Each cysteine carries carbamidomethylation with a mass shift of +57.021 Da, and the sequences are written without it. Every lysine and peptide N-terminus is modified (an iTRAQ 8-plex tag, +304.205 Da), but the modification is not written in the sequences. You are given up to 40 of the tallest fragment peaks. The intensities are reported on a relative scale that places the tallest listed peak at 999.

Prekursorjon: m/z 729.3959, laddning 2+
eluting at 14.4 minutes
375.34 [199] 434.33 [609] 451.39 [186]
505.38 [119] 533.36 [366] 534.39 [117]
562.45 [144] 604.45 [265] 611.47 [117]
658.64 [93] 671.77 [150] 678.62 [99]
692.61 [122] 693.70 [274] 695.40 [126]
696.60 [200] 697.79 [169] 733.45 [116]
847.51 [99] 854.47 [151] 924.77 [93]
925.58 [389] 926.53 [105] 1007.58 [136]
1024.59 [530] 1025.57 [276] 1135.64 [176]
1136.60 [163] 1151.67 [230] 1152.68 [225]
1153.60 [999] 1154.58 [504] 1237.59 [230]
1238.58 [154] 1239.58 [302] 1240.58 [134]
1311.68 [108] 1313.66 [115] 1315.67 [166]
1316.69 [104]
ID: EVAENCK - 0.99
Elemental formula: C47[13C]14H104N16[15N]2O20S | Precursor mass error: -2.3 ppm | Backbone bonds with an ion: 6 of 6 | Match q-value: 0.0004 | Measured neutral mass: 1456.777 Da | Residues whose order the peaks leave open: none
Fragment annotation: b1 434.33 | y1 451.39 | a2 505.38 | b2 533.36 | b2 M+1 534.39 | b3 604.45 | y2 611.47 | b4 733.45 | b5 847.51 | y4 854.47 | y5 925.58 | y5 M+1 926.53 | b6 1007.58 | y6 1024.59 | y6 M+1 1025.57

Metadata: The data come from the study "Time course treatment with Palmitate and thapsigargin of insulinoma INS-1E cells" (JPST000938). The sample derives from Rattus rattus. The enzyme used for digestion was trypsin. MS2 spectra: CID, acquired on LTQ Orbitrap Velos. Fragments were measured at unit resolution, so match them within 0.5 m/z.